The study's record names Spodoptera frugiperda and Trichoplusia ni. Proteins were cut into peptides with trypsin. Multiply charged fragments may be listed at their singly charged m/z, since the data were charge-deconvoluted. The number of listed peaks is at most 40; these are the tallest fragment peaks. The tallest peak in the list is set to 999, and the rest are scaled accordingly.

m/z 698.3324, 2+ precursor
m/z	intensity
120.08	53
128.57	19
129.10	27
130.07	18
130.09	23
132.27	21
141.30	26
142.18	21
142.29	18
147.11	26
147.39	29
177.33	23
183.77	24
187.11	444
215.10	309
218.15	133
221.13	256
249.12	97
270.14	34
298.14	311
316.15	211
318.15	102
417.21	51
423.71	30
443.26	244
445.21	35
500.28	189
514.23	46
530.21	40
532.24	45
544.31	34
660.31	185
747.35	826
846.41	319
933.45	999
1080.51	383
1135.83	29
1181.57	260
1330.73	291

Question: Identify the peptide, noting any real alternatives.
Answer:
1) DVTFSVSC(cam)GPGAAK (99%)

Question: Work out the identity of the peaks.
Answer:
933.45	y10
747.35	y8
187.11	a2
1080.51	y11
846.41	y9
298.14	b3-H2O
215.10	b2
1181.57	y12
221.13	int TF-CO
443.26	y5
316.15	b3
500.28	y6
660.31	y7
218.15	y2
249.12	int TF
120.08	imm F
532.24	b5-H2O
445.21	b4-H2O
423.71	y9²⁺
129.10	y1-H2O
147.11	y1
130.09	y1-NH3